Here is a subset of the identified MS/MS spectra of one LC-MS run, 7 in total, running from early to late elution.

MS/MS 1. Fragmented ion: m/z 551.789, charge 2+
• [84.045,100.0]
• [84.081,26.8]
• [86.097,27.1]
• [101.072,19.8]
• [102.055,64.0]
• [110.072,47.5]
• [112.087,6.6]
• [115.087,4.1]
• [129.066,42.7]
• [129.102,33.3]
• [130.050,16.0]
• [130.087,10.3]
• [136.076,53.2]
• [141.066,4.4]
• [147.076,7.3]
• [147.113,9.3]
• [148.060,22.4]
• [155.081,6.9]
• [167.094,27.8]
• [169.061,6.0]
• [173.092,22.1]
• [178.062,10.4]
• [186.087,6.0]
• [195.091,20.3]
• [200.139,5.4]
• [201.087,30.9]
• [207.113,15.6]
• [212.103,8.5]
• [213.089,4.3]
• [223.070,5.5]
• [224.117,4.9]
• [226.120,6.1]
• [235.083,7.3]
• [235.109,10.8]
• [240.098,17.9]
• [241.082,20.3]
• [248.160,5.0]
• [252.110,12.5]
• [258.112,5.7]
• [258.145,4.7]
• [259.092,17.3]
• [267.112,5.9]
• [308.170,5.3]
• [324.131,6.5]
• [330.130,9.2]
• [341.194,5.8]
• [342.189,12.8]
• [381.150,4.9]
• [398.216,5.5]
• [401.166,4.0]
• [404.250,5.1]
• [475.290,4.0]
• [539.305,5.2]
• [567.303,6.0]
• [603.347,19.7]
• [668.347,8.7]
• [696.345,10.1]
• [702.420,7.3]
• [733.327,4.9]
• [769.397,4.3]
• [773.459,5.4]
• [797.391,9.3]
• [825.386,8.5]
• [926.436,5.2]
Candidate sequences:
* AEEAVGAAKEK (very likely, 90%)
PTMs: none
Fragment matches: 147.113 y(1) +K, 404.250 y(3) +KE, 475.290 y(4) +A, 603.347 y(6) +GA, 702.420 y(7) +V, 773.459 y(8) +A, 201.087 b(2) +AE, 330.130 b(3) +E, 401.166 b(4) +A, 129.102 y(1)-H2O, 130.087 y(1)-NH3, 258.145 y(2)-H2O, 173.092 a(2), 84.045 immonium E-H2O, 84.081 immonium K-NH3, 102.055 immonium E

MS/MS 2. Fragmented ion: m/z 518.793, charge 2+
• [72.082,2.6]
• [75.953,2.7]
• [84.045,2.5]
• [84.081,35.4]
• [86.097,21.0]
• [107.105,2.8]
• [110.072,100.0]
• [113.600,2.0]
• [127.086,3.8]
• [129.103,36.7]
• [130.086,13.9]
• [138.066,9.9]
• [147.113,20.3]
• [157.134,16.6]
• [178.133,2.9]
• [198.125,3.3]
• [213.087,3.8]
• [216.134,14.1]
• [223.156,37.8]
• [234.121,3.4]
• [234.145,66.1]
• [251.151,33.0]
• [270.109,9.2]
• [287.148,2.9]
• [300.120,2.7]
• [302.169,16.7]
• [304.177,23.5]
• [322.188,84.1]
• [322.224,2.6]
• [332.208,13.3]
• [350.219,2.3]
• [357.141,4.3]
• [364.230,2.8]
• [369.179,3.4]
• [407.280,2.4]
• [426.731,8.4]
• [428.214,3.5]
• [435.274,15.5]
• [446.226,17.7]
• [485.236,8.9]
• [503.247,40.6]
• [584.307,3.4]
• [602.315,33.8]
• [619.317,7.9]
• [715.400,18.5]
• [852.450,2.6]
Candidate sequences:
* ALHIVGPDSK (near certain, 99%)
PTMs: none
Fragment matches: 147.113 y(1) +K, 234.145 y(2) +S, 446.226 y(4) +PD, 503.247 y(5) +G, 602.315 y(6) +V, 715.400 y(7) +I, 426.731 y(8)++ +H, 322.188 b(3) +ALH, 435.274 b(4) +I, 129.103 y(1)-H2O, 130.086 y(1)-NH3, 216.134 y(2)-H2O, 428.214 y(4)-H2O, 485.236 y(5)-H2O, 584.307 y(6)-H2O, 304.177 b(3)-H2O, 157.134 a(2), 407.280 a(4), 213.087 int. PD, 223.156 int. LH-CO, 251.151 int. LH, 270.109 int. GPD, 300.120 int. PDS, 350.219 int. HIV, 357.141 int. GPDS, 369.179 int. VGPD, 72.082 immonium V, 84.081 immonium K-NH3, 86.097 immonium L/I, 110.072 immonium H

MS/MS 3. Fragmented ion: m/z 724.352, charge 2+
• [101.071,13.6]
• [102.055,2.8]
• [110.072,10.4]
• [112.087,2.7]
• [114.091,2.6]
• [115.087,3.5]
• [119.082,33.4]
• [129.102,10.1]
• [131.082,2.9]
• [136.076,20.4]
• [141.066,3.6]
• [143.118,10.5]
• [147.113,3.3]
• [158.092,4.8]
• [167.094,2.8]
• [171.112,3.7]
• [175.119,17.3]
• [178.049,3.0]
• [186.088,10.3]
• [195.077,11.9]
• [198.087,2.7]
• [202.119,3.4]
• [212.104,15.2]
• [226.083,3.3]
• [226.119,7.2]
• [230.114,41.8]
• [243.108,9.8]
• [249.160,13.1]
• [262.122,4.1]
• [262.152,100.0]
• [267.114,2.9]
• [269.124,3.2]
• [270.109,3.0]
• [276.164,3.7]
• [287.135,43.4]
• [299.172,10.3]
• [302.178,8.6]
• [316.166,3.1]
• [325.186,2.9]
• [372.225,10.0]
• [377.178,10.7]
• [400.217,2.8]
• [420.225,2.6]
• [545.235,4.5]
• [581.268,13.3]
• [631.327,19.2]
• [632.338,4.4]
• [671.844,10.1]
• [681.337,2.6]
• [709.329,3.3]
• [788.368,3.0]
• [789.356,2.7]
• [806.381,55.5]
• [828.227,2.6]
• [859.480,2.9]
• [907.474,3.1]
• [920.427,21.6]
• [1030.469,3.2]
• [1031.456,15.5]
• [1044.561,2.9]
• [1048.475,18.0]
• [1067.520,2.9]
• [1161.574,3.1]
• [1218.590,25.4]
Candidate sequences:
* TQGIQNPQGFDSR (near certain, 99%)
PTMs: none
Fragment matches: 175.119 y(1) +R, 262.152 y(2) +S, 377.178 y(3) +D, 581.268 y(5) +GF, 709.329 y(6) +Q, 806.381 y(7) +P, 920.427 y(8) +N, 1048.475 y(9) +Q, 1161.574 y(10) +I, 1218.590 y(11) +G, 230.114 b(2) +TQ, 287.135 b(3) +G, 400.217 b(4) +I, 158.092 y(1)-NH3, 788.368 y(7)-H2O, 789.356 y(7)-NH3, 1030.469 y(9)-H2O, 1031.456 y(9)-NH3, 212.104 b(2)-H2O, 269.124 b(3)-H2O, 270.109 b(3)-NH3, 202.119 a(2), 372.225 a(4), 143.118 int. GI-CO, 171.112 int. GI, 186.088 int. QG, 226.119 int. PQ, 243.108 int. QN, 299.172 int. QGI, 545.235 int. PQGFD, 101.071 immonium Q, 112.087 immonium R-NH3

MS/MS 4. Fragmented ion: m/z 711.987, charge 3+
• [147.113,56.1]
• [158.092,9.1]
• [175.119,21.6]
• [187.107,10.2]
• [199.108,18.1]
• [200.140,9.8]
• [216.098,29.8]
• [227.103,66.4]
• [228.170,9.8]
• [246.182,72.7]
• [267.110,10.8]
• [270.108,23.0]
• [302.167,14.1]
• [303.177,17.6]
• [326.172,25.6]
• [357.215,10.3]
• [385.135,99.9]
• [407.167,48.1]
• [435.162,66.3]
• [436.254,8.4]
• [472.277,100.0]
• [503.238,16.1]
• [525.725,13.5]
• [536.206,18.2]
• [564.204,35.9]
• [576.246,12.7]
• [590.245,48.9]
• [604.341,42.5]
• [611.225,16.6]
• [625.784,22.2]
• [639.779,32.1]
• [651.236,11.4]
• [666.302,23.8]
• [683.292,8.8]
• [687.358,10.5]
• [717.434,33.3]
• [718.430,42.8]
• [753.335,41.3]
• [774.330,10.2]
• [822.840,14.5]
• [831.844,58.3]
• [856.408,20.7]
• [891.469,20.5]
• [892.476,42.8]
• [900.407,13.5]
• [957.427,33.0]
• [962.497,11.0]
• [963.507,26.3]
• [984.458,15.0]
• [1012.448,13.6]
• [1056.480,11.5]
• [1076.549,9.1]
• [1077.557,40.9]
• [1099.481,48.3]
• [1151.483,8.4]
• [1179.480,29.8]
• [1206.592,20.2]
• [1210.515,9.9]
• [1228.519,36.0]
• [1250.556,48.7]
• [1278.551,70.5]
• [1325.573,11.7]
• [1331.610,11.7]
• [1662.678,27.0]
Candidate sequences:
* [Gln->pyro-Glu]-QGEHESGWREVPGDDPEVK (near certain, 99%)
PTMs: cyclisation to pyroglutamate on the N-terminus
Fragment matches: 147.113 y(1) +K, 246.182 y(2) +V, 472.277 y(4) +PE, 856.408 y(8), 435.162 b(4), 564.204 b(5) +E, 651.236 b(6) +S, 525.725 b(9)++ +GWR, 1179.480 b(10) +E, 590.245 b(10)++, 1278.551 b(11) +V, 639.779 b(11)++, 774.330 b(14)++ +PGD, 1662.678 b(15) +D, 831.844 b(15)++, 228.170 y(2)-H2O, 357.215 y(3)-H2O, 822.840 b(15)-H2O++, 270.108 a(3), 407.167 a(4), 1151.483 a(10), 1250.556 a(11), 326.172 int. EVP, 385.135 int. PGDD

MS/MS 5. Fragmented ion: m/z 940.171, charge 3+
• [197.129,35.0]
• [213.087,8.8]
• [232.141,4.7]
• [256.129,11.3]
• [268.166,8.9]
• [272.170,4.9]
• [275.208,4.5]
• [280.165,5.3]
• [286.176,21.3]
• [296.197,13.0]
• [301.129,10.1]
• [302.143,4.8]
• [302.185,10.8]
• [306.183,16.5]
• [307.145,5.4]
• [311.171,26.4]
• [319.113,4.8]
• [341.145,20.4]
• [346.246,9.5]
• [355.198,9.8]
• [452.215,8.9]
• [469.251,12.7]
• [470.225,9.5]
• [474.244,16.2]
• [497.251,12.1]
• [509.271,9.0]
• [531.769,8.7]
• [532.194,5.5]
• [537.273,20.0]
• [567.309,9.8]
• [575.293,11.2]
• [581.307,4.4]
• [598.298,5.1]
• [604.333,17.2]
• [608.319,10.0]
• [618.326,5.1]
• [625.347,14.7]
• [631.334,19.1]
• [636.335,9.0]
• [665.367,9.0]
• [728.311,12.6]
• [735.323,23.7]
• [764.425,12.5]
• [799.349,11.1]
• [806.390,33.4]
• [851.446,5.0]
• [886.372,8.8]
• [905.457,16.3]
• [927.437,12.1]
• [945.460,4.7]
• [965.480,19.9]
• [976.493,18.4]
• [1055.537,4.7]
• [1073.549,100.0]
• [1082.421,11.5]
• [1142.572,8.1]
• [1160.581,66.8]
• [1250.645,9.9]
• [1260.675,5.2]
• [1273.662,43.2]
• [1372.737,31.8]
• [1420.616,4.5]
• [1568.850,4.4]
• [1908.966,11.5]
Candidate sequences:
* IATPVNWKPDQPVVISPAVSDEEAKK (near certain, 99%)
PTMs: none
Fragment matches: 275.208 y(2) +KK, 346.246 y(3) +A, 604.333 y(5) +EE, 806.390 y(7) +SD, 905.457 y(8) +V, 976.493 y(9) +A, 1073.549 y(10) +P, 537.273 y(10)++, 1160.581 y(11) +S, 1273.662 y(12) +I, 1372.737 y(13) +V, 1568.850 y(15) +PV, 286.176 b(3) +IAT, 1250.645 b(11), 1055.537 y(10)-H2O, 1142.572 y(11)-H2O, 268.166 b(3)-H2O, 764.425 b(14)-H2O++, 197.129 int. PV, 213.087 int. PD, 256.129 int. SPA, 296.197 int. PVV, 301.129 int. NW, 311.171 int. PVN, 341.145 int. PDQ, 355.198 int. SPAV, 470.225 int. PAVSD, 497.251 int. PVNW, 625.347 int. PVNWK, 636.335 int. PDQPVV

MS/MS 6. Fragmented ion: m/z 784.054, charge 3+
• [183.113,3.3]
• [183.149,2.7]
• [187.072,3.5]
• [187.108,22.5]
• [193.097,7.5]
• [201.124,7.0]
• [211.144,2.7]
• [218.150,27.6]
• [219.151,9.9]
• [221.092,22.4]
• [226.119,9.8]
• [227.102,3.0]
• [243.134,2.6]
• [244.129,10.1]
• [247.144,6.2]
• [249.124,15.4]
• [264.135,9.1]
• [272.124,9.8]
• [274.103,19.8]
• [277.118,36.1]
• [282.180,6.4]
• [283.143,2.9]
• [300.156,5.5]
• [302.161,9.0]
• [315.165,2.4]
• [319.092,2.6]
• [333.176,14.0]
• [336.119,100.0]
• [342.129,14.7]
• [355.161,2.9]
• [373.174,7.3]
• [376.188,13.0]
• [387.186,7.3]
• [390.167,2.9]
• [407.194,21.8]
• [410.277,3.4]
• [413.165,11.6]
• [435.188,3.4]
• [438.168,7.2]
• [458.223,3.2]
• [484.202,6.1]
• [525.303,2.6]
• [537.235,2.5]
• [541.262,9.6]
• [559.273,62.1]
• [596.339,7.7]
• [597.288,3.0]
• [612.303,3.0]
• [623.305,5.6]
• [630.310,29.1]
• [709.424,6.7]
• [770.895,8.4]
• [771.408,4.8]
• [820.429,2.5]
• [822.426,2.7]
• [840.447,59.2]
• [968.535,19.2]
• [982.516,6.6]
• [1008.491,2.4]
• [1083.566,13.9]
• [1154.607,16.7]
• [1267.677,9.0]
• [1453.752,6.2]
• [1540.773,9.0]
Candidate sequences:
* YGDVFEVSGELADKPIAPEDAK (near certain, 99%)
PTMs: none
Fragment matches: 218.150 y(2) +AK, 333.176 y(3) +D, 559.273 y(5) +PE, 630.310 y(6) +A, 840.447 y(8) +PI, 968.535 y(9) +K, 1083.566 y(10) +D, 1154.607 y(11) +A, 1267.677 y(12) +L, 1453.752 y(14) +GE, 1540.773 y(15) +S, 770.895 y(15)++, 820.429 y(16)++ +V, 221.092 b(2) +YG, 336.119 b(3) +D, 435.188 b(4) +V, 201.124 y(2)-NH3, 315.165 y(3)-H2O, 541.262 y(5)-H2O, 612.303 y(6)-H2O, 193.097 a(2), 407.194 a(4), 183.149 int. PI-CO, 187.072 int. GE, 187.108 int. VS, 211.144 int. PI, 219.151 int. VF-CO, 227.102 int. PE, 243.134 int. EL, 244.129 int. DK, 247.144 int. VF, 249.124 int. FE-CO, 272.124 int. GDV, 274.103 int. SGE, 277.118 int. FE, 282.180 int. PIA, 300.156 int. GEL, 342.129 int. PED, 373.174 int. EVSG, 376.188 int. VFE, 387.186 int. SGEL, 410.277 int. KPIA, 413.165 int. APED, 623.305 int. PIAPED

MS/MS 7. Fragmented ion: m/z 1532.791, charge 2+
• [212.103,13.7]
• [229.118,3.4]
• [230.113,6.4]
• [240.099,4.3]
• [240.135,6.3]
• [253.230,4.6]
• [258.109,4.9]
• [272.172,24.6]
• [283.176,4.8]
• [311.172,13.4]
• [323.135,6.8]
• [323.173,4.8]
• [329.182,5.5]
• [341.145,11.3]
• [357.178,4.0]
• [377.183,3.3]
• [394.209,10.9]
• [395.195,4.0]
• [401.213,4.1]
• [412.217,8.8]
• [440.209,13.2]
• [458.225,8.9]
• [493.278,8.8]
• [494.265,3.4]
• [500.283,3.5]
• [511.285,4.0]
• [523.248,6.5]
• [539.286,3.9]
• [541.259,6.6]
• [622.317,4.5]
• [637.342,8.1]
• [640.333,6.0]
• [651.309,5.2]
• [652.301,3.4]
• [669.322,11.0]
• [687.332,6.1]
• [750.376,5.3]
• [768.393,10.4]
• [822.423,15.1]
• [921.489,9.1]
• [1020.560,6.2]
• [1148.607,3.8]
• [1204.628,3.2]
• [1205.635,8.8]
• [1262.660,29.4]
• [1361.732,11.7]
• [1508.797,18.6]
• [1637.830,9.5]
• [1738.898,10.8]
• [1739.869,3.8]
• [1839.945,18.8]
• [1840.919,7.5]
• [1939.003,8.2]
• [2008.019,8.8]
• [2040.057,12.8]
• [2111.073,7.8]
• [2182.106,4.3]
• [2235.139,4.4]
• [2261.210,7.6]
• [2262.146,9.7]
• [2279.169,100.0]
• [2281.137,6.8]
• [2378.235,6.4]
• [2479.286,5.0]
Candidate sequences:
* GATVEQTVPAATVTTEFVGGQVVGQHVEPR (near certain, 99%)
PTMs: none
Fragment matches: 272.172 y(2) +PR, 401.213 y(3) +E, 500.283 y(4) +V, 637.342 y(5) +H, 822.423 y(7) +GQ, 921.489 y(8) +V, 1020.560 y(9) +V, 1148.607 y(10) +Q, 1205.635 y(11) +G, 1262.660 y(12) +G, 1361.732 y(13) +V, 1508.797 y(14) +F, 1637.830 y(15) +E, 1738.898 y(16) +T, 1839.945 y(17) +T, 1939.003 y(18) +V, 2040.057 y(19) +T, 2111.073 y(20) +A, 2182.106 y(21) +A, 2279.169 y(22) +P, 2378.235 y(23) +V, 2479.286 y(24) +T, 230.113 b(3) +GAT, 329.182 b(4) +V, 458.225 b(5) +E, 687.332 b(7) +QT, 2262.146 y(22)-NH3, 212.103 b(3)-H2O, 311.172 b(4)-H2O, 440.209 b(5)-H2O, 669.322 b(7)-H2O, 768.393 b(8)-H2O, 229.118 int. VE, 240.099 int. EQ-H2O, 240.135 int. PAA, 258.109 int. EQ, 357.178 int. VEQ

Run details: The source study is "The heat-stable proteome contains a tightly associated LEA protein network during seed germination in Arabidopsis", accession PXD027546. Material from Arabidopsis thaliana was analysed. Recorded for this sample: strain: Col-0; genotype: wild type; extract: heat-stable protein fraction. The peptides result from digestion with trypsin. For these measurements the instrument was Q Exactive HF and fragmentation was done by HCD.